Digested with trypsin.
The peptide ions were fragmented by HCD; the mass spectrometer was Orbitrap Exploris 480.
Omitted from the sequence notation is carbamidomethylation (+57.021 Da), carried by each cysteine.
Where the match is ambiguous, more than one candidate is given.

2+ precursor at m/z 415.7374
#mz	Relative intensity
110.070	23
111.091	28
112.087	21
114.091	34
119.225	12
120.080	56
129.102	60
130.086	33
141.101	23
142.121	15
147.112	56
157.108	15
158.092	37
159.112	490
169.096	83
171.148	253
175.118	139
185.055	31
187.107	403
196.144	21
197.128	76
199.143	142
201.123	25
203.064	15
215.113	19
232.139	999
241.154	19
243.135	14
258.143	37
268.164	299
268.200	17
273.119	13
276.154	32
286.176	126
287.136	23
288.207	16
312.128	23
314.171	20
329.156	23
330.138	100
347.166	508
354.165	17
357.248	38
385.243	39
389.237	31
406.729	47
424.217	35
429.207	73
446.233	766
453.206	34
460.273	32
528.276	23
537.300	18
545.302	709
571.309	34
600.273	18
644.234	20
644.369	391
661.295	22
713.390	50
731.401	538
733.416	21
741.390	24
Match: VSVVVN[+0.9840]GR (confidence 99%)
PTMs: deamidation on N6 | Mass error: -6.6 ppm | Matched intensity: 86% | Bonds covered: 7 of 7 | Measured neutral mass: 829.460 Da
What each peak is:
immonium R-NH3: 112.087
y1-H2O: 157.108
y1-NH3: 158.092
a2: 159.112
b2-H2O: 169.096
internal VV-CO: 171.148
y1: 175.118
b2: 187.107
internal VV: 199.143
y2-NH3: 215.113
y2: 232.139
b3-H2O: 268.164
b3: 286.176
y6-NH3++: 314.171
y3-H2O: 329.156
y3-NH3: 330.138
y3: 347.166
a4: 357.248
b4: 385.243
prec-H2O++: 406.729
y4-NH3: 429.207
y4: 446.233
y5-NH3: 528.276
y5: 545.302
y6: 644.369
y7-H2O: 713.390
y7: 731.401